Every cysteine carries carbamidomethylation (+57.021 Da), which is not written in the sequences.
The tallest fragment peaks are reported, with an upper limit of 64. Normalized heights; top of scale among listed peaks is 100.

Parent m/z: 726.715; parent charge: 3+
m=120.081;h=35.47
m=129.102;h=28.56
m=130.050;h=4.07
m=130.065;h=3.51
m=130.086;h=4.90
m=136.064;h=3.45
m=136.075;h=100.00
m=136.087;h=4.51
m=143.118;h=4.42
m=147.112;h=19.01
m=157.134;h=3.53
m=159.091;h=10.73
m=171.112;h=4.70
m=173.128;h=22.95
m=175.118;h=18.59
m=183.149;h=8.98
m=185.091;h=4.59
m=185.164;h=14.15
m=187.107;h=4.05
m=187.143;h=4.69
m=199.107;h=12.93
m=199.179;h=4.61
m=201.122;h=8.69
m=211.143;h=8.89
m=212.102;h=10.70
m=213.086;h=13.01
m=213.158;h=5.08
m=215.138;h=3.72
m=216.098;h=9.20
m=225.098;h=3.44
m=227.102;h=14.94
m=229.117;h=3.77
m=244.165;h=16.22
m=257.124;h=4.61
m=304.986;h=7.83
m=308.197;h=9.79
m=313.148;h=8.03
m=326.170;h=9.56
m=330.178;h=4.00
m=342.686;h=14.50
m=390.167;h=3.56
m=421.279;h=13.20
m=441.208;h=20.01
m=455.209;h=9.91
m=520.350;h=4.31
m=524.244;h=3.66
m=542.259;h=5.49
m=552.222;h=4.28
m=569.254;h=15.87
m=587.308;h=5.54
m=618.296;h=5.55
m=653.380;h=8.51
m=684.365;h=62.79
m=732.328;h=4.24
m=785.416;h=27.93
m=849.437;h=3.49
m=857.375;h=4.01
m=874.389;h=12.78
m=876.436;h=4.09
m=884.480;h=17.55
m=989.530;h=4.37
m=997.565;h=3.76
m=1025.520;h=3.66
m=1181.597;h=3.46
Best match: AAYPDLENPPLIVTPSQQPK
Est. probability: 0.90
Other possibilities: n/a
Modifications: none; Molecular formula: C99H156N24O31; Bonds covered: 8 of 19; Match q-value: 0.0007; From protein: Arginine--tRNA ligase, cytoplasmic (Rars1, Q9D0I9); Species: Mus musculus; Residues the ladder does not order: A1-N8, P9-L11, S16-Q18
Peaks accounted for: y1 = 147.11; y2 = 244.17; y5 = 587.31; y6 = 684.37; y6++ = 342.69; y7 = 785.42; y8 = 884.48; y9 = 997.57; b8 = 874.39; y1-H2O = 129.10; y1-NH3 = 130.09; internal TP-CO = 171.11; internal VT-CO = 173.13; internal PL-CO = 183.15; internal PS = 185.09; internal IV-CO = 185.16; internal TP = 199.11; internal VT = 201.12; internal PL = 211.14; internal NP = 212.10; internal PD = 213.09; internal IV = 213.16; internal SQ = 216.10; internal DL = 229.12; internal QQ = 257.12; internal PPL = 308.20; internal PSQ = 313.15; internal PDL = 326.17; internal PPLI = 421.28; internal PSQQ = 441.21; internal PDLE = 455.21; internal PPLIV = 520.35; internal PDLEN = 569.25; imm Y = 136.08

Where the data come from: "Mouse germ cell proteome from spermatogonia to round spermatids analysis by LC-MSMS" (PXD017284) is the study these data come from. The sample was obtained from Mus musculus. Recorded for this sample: material: male germ cells; fraction: fraction 3. Protein digestion was performed with trypsin. Fragmentation: HCD; instrument: Q Exactive HF.